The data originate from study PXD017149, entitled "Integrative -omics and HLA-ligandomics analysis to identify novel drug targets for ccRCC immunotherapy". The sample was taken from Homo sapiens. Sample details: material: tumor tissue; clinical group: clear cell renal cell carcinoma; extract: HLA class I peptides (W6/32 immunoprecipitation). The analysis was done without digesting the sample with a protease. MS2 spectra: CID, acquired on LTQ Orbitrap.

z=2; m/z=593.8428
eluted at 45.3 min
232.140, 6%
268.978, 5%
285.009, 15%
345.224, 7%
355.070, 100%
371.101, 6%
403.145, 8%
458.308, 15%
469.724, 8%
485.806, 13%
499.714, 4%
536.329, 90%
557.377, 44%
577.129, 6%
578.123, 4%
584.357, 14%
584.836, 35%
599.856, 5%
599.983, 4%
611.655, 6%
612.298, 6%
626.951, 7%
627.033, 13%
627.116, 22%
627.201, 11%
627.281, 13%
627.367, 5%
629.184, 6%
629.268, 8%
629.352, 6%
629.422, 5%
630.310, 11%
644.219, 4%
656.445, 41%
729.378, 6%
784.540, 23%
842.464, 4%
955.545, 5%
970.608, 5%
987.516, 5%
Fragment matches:
  536.329 y10^2
  557.377 y5
  656.445 y6
  584.836 p-18^2
  784.540 y7
  458.308 y4
  485.806 y9^2
  630.310 b6
  403.145 b4
  345.224 y3
  729.378 b7
  612.298 b6-18
  232.140 y2
  955.545 b9
  970.608 y9
  842.464 b8
Leading candidate: DTGEKVVLIGR (0.99)
Mods: none
Molecular formula: C51H91N15O17
Theoretical neutral mass: 1185.6717 Da
Backbone bonds with an ion: 8 of 10
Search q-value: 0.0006
Protein match: Sideroflexin-3 (SFXN3, Q9BWM7)
Residues: 81-91
Taxon: Homo sapiens
Precursor neutral mass: 1185.671 Da
Residues whose order the peaks leave open: G3-E4, G10-R11